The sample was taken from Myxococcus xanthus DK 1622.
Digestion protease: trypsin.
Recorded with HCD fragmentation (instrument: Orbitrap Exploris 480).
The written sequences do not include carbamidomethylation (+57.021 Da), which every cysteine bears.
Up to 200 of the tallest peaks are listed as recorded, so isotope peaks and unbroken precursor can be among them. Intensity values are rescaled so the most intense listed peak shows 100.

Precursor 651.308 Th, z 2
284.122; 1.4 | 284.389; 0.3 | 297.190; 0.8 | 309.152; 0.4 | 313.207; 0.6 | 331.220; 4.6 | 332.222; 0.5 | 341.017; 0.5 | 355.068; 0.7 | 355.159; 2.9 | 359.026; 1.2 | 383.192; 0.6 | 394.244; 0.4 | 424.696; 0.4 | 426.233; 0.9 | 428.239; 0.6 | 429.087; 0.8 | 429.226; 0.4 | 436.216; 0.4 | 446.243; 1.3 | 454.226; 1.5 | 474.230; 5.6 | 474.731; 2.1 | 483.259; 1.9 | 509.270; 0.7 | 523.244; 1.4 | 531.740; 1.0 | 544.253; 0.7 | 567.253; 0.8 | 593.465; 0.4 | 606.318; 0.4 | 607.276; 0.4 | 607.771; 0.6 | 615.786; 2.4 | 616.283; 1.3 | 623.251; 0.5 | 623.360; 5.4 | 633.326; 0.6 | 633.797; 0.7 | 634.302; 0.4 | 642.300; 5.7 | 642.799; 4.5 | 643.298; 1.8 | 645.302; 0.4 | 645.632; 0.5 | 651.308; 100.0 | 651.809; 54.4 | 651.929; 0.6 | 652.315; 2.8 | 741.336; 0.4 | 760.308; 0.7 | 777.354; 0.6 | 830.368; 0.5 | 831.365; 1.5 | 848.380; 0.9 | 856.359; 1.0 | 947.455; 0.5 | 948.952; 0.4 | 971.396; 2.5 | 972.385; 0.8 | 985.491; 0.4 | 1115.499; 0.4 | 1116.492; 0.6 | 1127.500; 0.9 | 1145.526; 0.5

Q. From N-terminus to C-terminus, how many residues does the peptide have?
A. It has 12 residues.

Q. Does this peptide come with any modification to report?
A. No, none.

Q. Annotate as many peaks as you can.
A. 331.220 y2 | 446.243 y3 | 777.354 y6 | 848.380 y7 | 424.696 y7++ | 947.455 y8 | 474.230 y8++ | 531.740 y9++ | 567.253 y10++ | 615.786 y11++ | 355.159 b4 | 454.226 b5 | 741.336 b8 | 856.359 b9 | 971.396 b10 | 1127.500 b11 | 313.207 y2-H2O | 428.239 y3-H2O | 429.226 y3-NH3 | 544.253 y4-NH3 | 760.308 y6-NH3 | 830.368 y7-H2O | 831.365 y7-NH3 | 1115.499 y10-H2O | 1116.492 y10-NH3 | 607.276 y11-NH3++ | 436.216 b5-H2O | 426.233 a5 | 642.300 p-H2O++ | 651.308 p++ | 284.122 internal PAD | 383.192 internal PADV | 332.222 y2 13C | 474.731 y8++ 13C | 616.283 y11++ 13C | 642.799 p-H2O++ 13C | 643.298 p-H2O++ 13C2 | 651.809 p++ 13C | 652.315 p++ 13C2

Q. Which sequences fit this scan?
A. APADVASEDDRR (confidence 99%)

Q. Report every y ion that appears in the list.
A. y2, y3, y6, y7, y8, y9, y10 and y11.

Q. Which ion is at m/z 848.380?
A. At m/z 848.380 the ion is y7, which denotes the last 7 residues (ASEDDRR), charge 1+.